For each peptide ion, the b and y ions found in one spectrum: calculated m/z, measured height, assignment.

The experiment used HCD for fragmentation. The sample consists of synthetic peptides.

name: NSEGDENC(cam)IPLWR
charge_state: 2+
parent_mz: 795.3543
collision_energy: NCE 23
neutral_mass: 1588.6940
peaks:
- {mz: 175.119, intensity: 80, label: "y1"}
- {mz: 202.082, intensity: 90, label: "b2"}
- {mz: 331.125, intensity: 60, label: "b3"}
- {mz: 361.198, intensity: 70, label: "y2"}
- {mz: 388.146, intensity: 20, label: "b4"}
- {mz: 474.282, intensity: 30, label: "y3"}
- {mz: 503.173, intensity: 30, label: "b5"}
- {mz: 571.335, intensity: 999, label: "y4"}
- {mz: 632.216, intensity: 30, label: "b6"}
- {mz: 684.419, intensity: 90, label: "y5"}
- {mz: 694.817, intensity: 90, label: "y11++"}
- {mz: 738.333, intensity: 50, label: "y12++"}
- {mz: 746.259, intensity: 20, label: "b7"}
- {mz: 844.450, intensity: 70, label: "y6"}
- {mz: 906.289, intensity: 40, label: "b8"}
- {mz: 958.493, intensity: 100, label: "y7"}
- {mz: 1019.373, intensity: 160, label: "b9"}
- {mz: 1087.535, intensity: 50, label: "y8"}
- {mz: 1202.562, intensity: 30, label: "y9"}
- {mz: 1229.510, intensity: 20, label: "b11"}
- {mz: 1259.584, intensity: 130, label: "y10"}
- {mz: 1388.626, intensity: 30, label: "y11"}
- {mz: 1415.590, intensity: 20, label: "b12"}

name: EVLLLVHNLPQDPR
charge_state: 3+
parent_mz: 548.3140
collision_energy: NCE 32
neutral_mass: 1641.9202
peaks:
- {mz: 175.119, intensity: 50, label: "y1"}
- {mz: 229.118, intensity: 90, label: "b2"}
- {mz: 272.172, intensity: 999, label: "y2"}
- {mz: 306.659, intensity: 10, label: "y5++"}
- {mz: 342.202, intensity: 30, label: "b3"}
- {mz: 488.752, intensity: 80, label: "y8++"}
- {mz: 538.286, intensity: 30, label: "y9++"}
- {mz: 594.828, intensity: 50, label: "y10++"}
- {mz: 612.310, intensity: 180, label: "y5"}
- {mz: 651.370, intensity: 50, label: "y11++"}
- {mz: 707.912, intensity: 50, label: "y12++"}
- {mz: 725.394, intensity: 30, label: "y6"}
- {mz: 839.437, intensity: 80, label: "y7"}
- {mz: 976.496, intensity: 50, label: "y8"}

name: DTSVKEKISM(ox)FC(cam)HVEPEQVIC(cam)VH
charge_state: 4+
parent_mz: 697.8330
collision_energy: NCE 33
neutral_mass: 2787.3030
peaks:
- {mz: 156.077, intensity: 999, label: "y1"}
- {mz: 217.082, intensity: 110, label: "b2"}
- {mz: 255.145, intensity: 130, label: "y2"}
- {mz: 264.634, intensity: 20, label: "y4++"}
- {mz: 304.114, intensity: 20, label: "b3"}
- {mz: 314.168, intensity: 10, label: "y5++"}
- {mz: 403.182, intensity: 20, label: "b4"}
- {mz: 415.176, intensity: 180, label: "y3"}
- {mz: 451.253, intensity: 20, label: "b8++"}
- {mz: 491.245, intensity: 160, label: "y8++"}
- {mz: 527.246, intensity: 60, label: "b13+++"}
- {mz: 528.260, intensity: 210, label: "y4"}
- {mz: 531.277, intensity: 20, label: "b5"}
- {mz: 560.269, intensity: 10, label: "b14+++"}
- {mz: 603.283, intensity: 80, label: "b15+++"}
- {mz: 627.328, intensity: 120, label: "y5"}
- {mz: 635.634, intensity: 30, label: "b16+++"}
- {mz: 641.821, intensity: 10, label: "b11++"}
- {mz: 660.320, intensity: 40, label: "b6"}
- {mz: 678.648, intensity: 20, label: "b17+++"}
- {mz: 721.335, intensity: 30, label: "b18+++"}
- {mz: 721.836, intensity: 20, label: "b12++"}
- {mz: 755.387, intensity: 60, label: "y6"}
- {mz: 788.415, intensity: 20, label: "b7"}
- {mz: 790.366, intensity: 90, label: "b13++"}
- {mz: 839.900, intensity: 40, label: "b14++"}
- {mz: 884.429, intensity: 20, label: "y7"}
- {mz: 904.421, intensity: 90, label: "b15++"}
- {mz: 981.482, intensity: 60, label: "y8"}
- {mz: 1017.469, intensity: 20, label: "b17++"}
- {mz: 1081.498, intensity: 20, label: "b18++"}

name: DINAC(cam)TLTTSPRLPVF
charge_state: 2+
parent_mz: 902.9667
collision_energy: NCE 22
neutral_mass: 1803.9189
peaks:
- {mz: 166.086, intensity: 20, label: "y1"}
- {mz: 229.118, intensity: 70, label: "b2"}
- {mz: 343.161, intensity: 270, label: "b3"}
- {mz: 362.207, intensity: 400, label: "y3"}
- {mz: 414.198, intensity: 300, label: "b4"}
- {mz: 475.292, intensity: 90, label: "y4"}
- {mz: 574.229, intensity: 140, label: "b5"}
- {mz: 631.393, intensity: 50, label: "y5"}
- {mz: 675.277, intensity: 150, label: "b6"}
- {mz: 696.371, intensity: 20, label: "y12++"}
- {mz: 722.367, intensity: 50, label: "b13++"}
- {mz: 728.445, intensity: 999, label: "y6"}
- {mz: 731.890, intensity: 40, label: "y13++"}
- {mz: 770.893, intensity: 90, label: "b14++"}
- {mz: 788.361, intensity: 190, label: "b7"}
- {mz: 788.911, intensity: 160, label: "y14++"}
- {mz: 815.477, intensity: 769, label: "y7"}
- {mz: 820.427, intensity: 190, label: "b15++"}
- {mz: 889.408, intensity: 190, label: "b8"}
- {mz: 916.525, intensity: 480, label: "y8"}
- {mz: 990.456, intensity: 90, label: "b9"}
- {mz: 1017.573, intensity: 639, label: "y9"}
- {mz: 1077.488, intensity: 90, label: "b10"}
- {mz: 1130.657, intensity: 180, label: "y10"}
- {mz: 1231.704, intensity: 220, label: "y11"}
- {mz: 1330.642, intensity: 50, label: "b12"}
- {mz: 1391.735, intensity: 150, label: "y12"}
- {mz: 1443.726, intensity: 130, label: "b13"}
- {mz: 1462.772, intensity: 40, label: "y13"}

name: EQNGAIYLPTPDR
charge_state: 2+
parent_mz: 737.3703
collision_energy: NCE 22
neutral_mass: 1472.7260
peaks:
- {mz: 175.119, intensity: 30, label: "y1"}
- {mz: 258.108, intensity: 130, label: "b2"}
- {mz: 372.151, intensity: 20, label: "b3"}
- {mz: 387.199, intensity: 150, label: "y3"}
- {mz: 500.210, intensity: 110, label: "b5"}
- {mz: 585.299, intensity: 999, label: "y5"}
- {mz: 613.294, intensity: 140, label: "b6"}
- {mz: 672.849, intensity: 20, label: "y12++"}
- {mz: 698.383, intensity: 410, label: "y6"}
- {mz: 776.357, intensity: 80, label: "b7"}
- {mz: 861.446, intensity: 839, label: "y7"}
- {mz: 889.441, intensity: 140, label: "b8"}
- {mz: 974.531, intensity: 480, label: "y8"}
- {mz: 1045.568, intensity: 80, label: "y9"}
- {mz: 1087.542, intensity: 40, label: "b10"}
- {mz: 1102.589, intensity: 120, label: "y10"}
- {mz: 1216.632, intensity: 190, label: "y11"}

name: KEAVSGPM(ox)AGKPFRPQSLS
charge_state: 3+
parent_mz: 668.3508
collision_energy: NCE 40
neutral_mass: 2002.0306
peaks:
- {mz: 106.050, intensity: 24, label: "y1"}
- {mz: 219.134, intensity: 24, label: "y2"}
- {mz: 258.145, intensity: 107, label: "b2"}
- {mz: 329.182, intensity: 71, label: "b3"}
- {mz: 335.182, intensity: 24, label: "b7++"}
- {mz: 428.250, intensity: 36, label: "b4"}
- {mz: 466.253, intensity: 12, label: "y8++"}
- {mz: 515.282, intensity: 12, label: "b5"}
- {mz: 531.277, intensity: 95, label: "y5"}
- {mz: 572.304, intensity: 202, label: "b6"}
- {mz: 669.357, intensity: 24, label: "b7"}
- {mz: 687.378, intensity: 36, label: "y6"}
- {mz: 716.374, intensity: 24, label: "y13++"}
- {mz: 744.885, intensity: 24, label: "y14++"}
- {mz: 788.401, intensity: 36, label: "y15++"}
- {mz: 816.392, intensity: 24, label: "b8"}
- {mz: 834.447, intensity: 71, label: "y7"}
- {mz: 931.500, intensity: 999, label: "y8"}
- {mz: 1059.595, intensity: 71, label: "y9"}
- {mz: 1116.616, intensity: 190, label: "y10"}
- {mz: 1187.653, intensity: 119, label: "y11"}

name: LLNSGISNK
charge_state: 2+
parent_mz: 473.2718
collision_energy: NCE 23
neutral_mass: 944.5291
peaks:
- {mz: 147.113, intensity: 10, label: "y1"}
- {mz: 227.175, intensity: 320, label: "b2"}
- {mz: 261.156, intensity: 10, label: "y2"}
- {mz: 341.218, intensity: 50, label: "b3"}
- {mz: 348.188, intensity: 70, label: "y3"}
- {mz: 360.188, intensity: 40, label: "y7++"}
- {mz: 416.730, intensity: 30, label: "y8++"}
- {mz: 428.250, intensity: 20, label: "b4"}
- {mz: 461.272, intensity: 20, label: "y4"}
- {mz: 485.272, intensity: 10, label: "b5"}
- {mz: 518.293, intensity: 100, label: "y5"}
- {mz: 598.356, intensity: 10, label: "b6"}
- {mz: 605.325, intensity: 150, label: "y6"}
- {mz: 719.368, intensity: 999, label: "y7"}
- {mz: 832.452, intensity: 140, label: "y8"}

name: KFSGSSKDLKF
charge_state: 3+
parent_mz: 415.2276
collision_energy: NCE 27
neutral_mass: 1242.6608
peaks:
- {mz: 166.086, intensity: 999, label: "y1"}
- {mz: 276.171, intensity: 85, label: "b2"}
- {mz: 294.181, intensity: 234, label: "y2"}
- {mz: 325.697, intensity: 64, label: "y5++"}
- {mz: 369.213, intensity: 64, label: "y6++"}
- {mz: 407.265, intensity: 319, label: "y3"}
- {mz: 412.729, intensity: 43, label: "y7++"}
- {mz: 419.209, intensity: 319, label: "b8++"}
- {mz: 420.224, intensity: 64, label: "b4"}
- {mz: 441.240, intensity: 106, label: "y8++"}
- {mz: 475.751, intensity: 319, label: "b9++"}
- {mz: 484.756, intensity: 702, label: "y9++"}
- {mz: 507.256, intensity: 64, label: "b5"}
- {mz: 522.292, intensity: 340, label: "y4"}
- {mz: 539.798, intensity: 468, label: "b10++"}
- {mz: 558.290, intensity: 978, label: "y10++"}
- {mz: 594.288, intensity: 149, label: "b6"}
- {mz: 650.387, intensity: 85, label: "y5"}
- {mz: 722.383, intensity: 43, label: "b7"}
- {mz: 737.419, intensity: 43, label: "y6"}
- {mz: 824.451, intensity: 43, label: "y7"}
- {mz: 837.410, intensity: 85, label: "b8"}
- {mz: 881.473, intensity: 149, label: "y8"}
- {mz: 950.494, intensity: 234, label: "b9"}
- {mz: 968.505, intensity: 191, label: "y9"}

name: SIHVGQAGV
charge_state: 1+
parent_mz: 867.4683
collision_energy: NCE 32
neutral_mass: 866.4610
peaks:
- {mz: 246.145, intensity: 10, label: "y3"}
- {mz: 338.182, intensity: 999, label: "b3"}
- {mz: 374.203, intensity: 10, label: "y4"}
- {mz: 431.225, intensity: 10, label: "y5"}
- {mz: 437.251, intensity: 330, label: "b4"}
- {mz: 494.272, intensity: 120, label: "b5"}
- {mz: 530.293, intensity: 50, label: "y6"}
- {mz: 622.331, intensity: 180, label: "b6"}
- {mz: 667.352, intensity: 270, label: "y7"}
- {mz: 693.368, intensity: 160, label: "b7"}
- {mz: 750.389, intensity: 50, label: "b8"}

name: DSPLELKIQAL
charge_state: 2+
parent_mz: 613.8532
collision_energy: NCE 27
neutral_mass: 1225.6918
peaks:
- {mz: 132.102, intensity: 50, label: "y1"}
- {mz: 203.066, intensity: 40, label: "b2"}
- {mz: 203.139, intensity: 110, label: "y2"}
- {mz: 300.119, intensity: 20, label: "b3"}
- {mz: 331.198, intensity: 20, label: "y3"}
- {mz: 413.203, intensity: 40, label: "b4"}
- {mz: 512.824, intensity: 999, label: "y9++"}
- {mz: 542.246, intensity: 50, label: "b5"}
- {mz: 548.306, intensity: 30, label: "b10++"}
- {mz: 556.340, intensity: 20, label: "y10++"}
- {mz: 572.377, intensity: 70, label: "y5"}
- {mz: 655.330, intensity: 40, label: "b6"}
- {mz: 685.461, intensity: 110, label: "y6"}
- {mz: 814.503, intensity: 140, label: "y7"}
- {mz: 896.509, intensity: 30, label: "b8"}
- {mz: 927.587, intensity: 50, label: "y8"}
- {mz: 1095.604, intensity: 20, label: "b10"}